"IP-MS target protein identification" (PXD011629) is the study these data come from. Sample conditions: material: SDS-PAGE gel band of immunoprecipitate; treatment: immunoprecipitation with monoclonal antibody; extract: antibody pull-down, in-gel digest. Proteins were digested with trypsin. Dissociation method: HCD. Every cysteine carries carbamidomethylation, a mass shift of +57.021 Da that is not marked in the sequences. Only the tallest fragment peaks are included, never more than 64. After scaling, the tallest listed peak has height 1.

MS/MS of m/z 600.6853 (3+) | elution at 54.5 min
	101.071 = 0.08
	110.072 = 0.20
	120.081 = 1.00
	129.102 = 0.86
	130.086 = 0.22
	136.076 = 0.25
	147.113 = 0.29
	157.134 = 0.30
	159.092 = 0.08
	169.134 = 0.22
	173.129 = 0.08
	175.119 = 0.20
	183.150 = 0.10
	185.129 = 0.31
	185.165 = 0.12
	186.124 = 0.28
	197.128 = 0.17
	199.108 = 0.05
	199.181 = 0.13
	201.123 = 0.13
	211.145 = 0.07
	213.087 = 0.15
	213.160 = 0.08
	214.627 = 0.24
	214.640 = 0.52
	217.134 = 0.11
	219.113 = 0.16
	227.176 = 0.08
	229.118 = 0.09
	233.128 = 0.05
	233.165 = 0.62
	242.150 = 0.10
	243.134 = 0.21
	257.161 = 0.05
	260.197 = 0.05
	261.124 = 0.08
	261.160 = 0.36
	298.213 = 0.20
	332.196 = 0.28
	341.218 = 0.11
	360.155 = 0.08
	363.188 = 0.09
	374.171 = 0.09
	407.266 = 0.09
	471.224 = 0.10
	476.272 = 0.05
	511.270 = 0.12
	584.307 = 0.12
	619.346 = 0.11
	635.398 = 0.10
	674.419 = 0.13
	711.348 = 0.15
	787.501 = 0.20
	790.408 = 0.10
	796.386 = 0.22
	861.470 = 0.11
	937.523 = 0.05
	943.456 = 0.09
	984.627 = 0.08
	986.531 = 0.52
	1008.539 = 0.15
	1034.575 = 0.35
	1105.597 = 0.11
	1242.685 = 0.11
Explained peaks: 147.113 y1; 363.188 y3; 476.272 y4; 790.408 y6; 986.531 y8; 1242.685 y11; 261.160 b2; 332.196 b3; 129.102 y1-H2O; 130.086 y1-NH3; 233.165 a2; 242.150 int LAG; 257.161 int AGK; 298.213 int ALL; 511.270 int PVWQ; 101.071 immonium Q; 120.081 immonium F; 159.092 immonium W
Candidates:
  IFALLAGKPVWQLSEK	99%
Modified residues: none
Formula: C87H138N20O21
Theoretical neutral mass: 1799.0345 Da
Protein match: Nuclear pore complex protein Nup98-Nup96 (NUP98, P52948)
Location: 1398-1413
Species: Homo sapiens
Neutral mass: 1799.034 Da
Residues the ladder does not order: I1-F2, A6-K8, P9-V10, W11-Q12, S14-E15